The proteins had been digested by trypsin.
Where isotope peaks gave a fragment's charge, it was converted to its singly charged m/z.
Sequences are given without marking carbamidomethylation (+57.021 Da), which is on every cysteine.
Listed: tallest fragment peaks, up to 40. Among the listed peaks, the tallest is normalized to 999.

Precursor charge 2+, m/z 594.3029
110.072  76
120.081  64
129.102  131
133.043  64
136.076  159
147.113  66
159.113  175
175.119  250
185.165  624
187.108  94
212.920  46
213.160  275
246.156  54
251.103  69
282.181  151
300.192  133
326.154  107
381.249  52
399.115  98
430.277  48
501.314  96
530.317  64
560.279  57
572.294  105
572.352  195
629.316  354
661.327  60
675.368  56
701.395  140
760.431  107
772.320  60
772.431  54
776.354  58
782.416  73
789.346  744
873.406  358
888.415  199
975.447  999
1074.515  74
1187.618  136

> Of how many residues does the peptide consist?
Length: 10 residues.

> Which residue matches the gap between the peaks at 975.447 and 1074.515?
gap=99.068; residue=valine (V); residue mass=99.068

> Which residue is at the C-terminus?
R (arginine).

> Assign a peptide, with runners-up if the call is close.
LVSVCGPYHR
Reliability: 99%

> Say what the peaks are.
m/z 110.072: imm H
m/z 133.043: imm C(cam)
m/z 136.076: imm Y
m/z 159.113: int. VS-CO
m/z 175.119: y1
m/z 185.165: a2
m/z 187.108: int. VS
m/z 213.160: b2
m/z 282.181: b3-H2O
m/z 300.192: b3
m/z 381.249: b4-H2O
m/z 572.294: y4
m/z 629.316: y5
m/z 772.320: y6-NH3
m/z 789.346: y6
m/z 888.415: y7
m/z 975.447: y8
m/z 1074.515: y9

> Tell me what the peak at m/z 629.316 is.
The ion observed at m/z 629.316 is y5. It represents the last 5 residues (GPYHR), charge 1+.

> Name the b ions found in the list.
b2 and b3.

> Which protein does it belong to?
Clustered mitochondria protein isoform X1 (LOC104238675, A0A1U7XKJ6, Nicotiana sylvestris), residues 914 to 923; the same sequence is also encoded elsewhere (other genes: 2).

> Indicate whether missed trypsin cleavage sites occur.
No missed cleavages.